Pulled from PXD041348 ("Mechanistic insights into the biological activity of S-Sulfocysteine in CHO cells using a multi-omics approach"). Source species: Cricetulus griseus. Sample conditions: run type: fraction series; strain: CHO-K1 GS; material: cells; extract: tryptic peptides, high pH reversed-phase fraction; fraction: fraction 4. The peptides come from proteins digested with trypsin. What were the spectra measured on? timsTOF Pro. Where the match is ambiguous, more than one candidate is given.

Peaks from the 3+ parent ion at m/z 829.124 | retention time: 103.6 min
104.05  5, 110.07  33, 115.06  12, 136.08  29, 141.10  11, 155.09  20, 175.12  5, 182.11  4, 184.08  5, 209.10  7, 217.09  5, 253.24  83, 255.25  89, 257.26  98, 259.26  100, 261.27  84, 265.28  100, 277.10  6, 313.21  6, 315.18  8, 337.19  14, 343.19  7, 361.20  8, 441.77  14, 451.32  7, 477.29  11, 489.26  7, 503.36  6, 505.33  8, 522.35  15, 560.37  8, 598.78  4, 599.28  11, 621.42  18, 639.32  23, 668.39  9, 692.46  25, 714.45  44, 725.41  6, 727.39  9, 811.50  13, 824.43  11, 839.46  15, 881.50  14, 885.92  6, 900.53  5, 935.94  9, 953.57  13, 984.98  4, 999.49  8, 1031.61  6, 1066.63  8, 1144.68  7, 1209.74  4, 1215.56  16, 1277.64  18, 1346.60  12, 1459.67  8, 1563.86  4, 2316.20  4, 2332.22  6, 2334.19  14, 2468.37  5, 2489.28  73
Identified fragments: 175.12 -> y1+; 503.36 -> b2+; 560.37 -> b3+; 639.32 -> y17++; 714.45 -> b5+; 727.39 -> y9+; 811.50 -> b6+; 824.43 -> y10+; 953.57 -> b8+; 1277.64 -> y17+
Match: (+304.21)-VVGPGPAAIAAPGGGGAGPPAVGGGGGR (confidence 90%)
Formula: C102[13C]7H178N32[15N]2O32; Calculated mass: 2484.3522 Da; Matched intensity: 12%; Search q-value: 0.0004; Source protein: Oxysterol-binding protein (A0A8C2QMY1); Residues whose order the peaks leave open: V1-V2, P4-G5, I9-A11, P12-G18, P20-G27